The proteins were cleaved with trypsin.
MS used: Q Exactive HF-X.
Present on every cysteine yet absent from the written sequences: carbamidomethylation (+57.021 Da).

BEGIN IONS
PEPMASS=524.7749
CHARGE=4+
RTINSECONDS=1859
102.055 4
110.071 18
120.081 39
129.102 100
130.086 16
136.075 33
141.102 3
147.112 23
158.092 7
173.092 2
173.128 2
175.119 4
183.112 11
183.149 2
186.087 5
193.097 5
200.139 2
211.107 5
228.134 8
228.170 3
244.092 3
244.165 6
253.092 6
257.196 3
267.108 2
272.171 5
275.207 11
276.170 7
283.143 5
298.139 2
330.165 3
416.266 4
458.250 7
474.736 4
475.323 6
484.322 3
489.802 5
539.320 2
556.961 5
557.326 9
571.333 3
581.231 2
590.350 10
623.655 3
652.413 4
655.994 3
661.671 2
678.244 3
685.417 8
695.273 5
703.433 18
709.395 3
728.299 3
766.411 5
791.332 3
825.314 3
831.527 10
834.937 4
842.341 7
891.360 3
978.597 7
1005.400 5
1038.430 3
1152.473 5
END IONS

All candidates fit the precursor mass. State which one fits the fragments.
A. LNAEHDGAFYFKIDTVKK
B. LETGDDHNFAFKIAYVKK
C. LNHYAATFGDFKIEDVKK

Answer: A, LNAEHDGAFYFKIDTVKK. Looking at matched b and y ions, we get 17 for A, 3 for B and 5 for C.

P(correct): 0.99
Peak assignments: 102.055 is imm(E); 110.071 is imm(H); 120.081 is imm(F); 129.102 is y1-H2O; 130.086 is y1-NH3; 136.075 is imm(Y); 147.112 is y1; 158.092 is int. NA-CO; 186.087 is int. NA; 200.139 is a2; 211.107 is b2-NH3; 228.134 is b2; 228.170 is int. VK; 244.092 is int. DGA; 253.092 is int. HD; 257.196 is y2-H2O; 267.108 is int. EH; 275.207 is y2; 276.170 is int. FK; 283.143 is b5++; 330.165 is int. IDT; 416.266 is y7++; 475.323 is y4; 489.802 is y8++; 556.961 is y14+++; 571.333 is y9++; 590.350 is y5; 623.655 is y16+++; 661.671 is y17+++; 685.417 is y6-H2O; 703.433 is y6; 766.411 is y13++; 791.332 is b8-NH3; 831.527 is y7; 834.937 is y14++; 978.597 is y8